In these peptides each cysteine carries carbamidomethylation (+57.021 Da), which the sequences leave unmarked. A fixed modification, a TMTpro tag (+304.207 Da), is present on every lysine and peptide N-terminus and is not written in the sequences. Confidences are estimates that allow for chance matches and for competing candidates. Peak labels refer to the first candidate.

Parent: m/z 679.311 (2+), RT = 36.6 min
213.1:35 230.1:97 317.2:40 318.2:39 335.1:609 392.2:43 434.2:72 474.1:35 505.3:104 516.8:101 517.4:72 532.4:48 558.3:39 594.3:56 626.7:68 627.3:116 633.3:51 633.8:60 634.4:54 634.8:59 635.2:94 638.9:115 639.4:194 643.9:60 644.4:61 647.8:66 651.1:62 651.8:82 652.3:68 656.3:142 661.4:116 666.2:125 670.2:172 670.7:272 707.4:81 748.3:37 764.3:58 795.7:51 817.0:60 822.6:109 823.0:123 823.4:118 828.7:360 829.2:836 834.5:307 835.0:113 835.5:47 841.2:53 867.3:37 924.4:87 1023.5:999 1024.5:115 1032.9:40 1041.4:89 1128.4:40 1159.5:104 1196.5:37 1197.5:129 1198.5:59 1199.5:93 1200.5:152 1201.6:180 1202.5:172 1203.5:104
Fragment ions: y2 +CR = 335.1, y6 = 651.1, y8 +CL = 924.4, b1 +E = 434.2, b3 +CL = 707.4, b7 = 1023.5, y6-H2O = 633.3, y6-NH3 = 634.4, p-H2O^2+ = 670.2, b7 isotope = 1024.5
Top candidate: ECLGGSDCR
Posterior probability: 99%
Competing matches: nothing close
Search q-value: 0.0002
Protein: UDP-N-acetylglucosamine 1-carboxyvinyltransferase (murA, A0A291Q9L6)
Position in protein: 359-367
Neutral mass: 1356.607 Da

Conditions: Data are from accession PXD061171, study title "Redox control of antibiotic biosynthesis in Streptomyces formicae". Sample source (organism): Streptomyces formicae. Recorded for this sample: material: whole-cell biomass; medium: SFM agar; time: 5 days growth. Digestion protease: trypsin. The instrument in this experiment was Orbitrap Eclipse; ions were fragmented by CID. Fragments were measured at unit resolution, so match them within 0.5 m/z.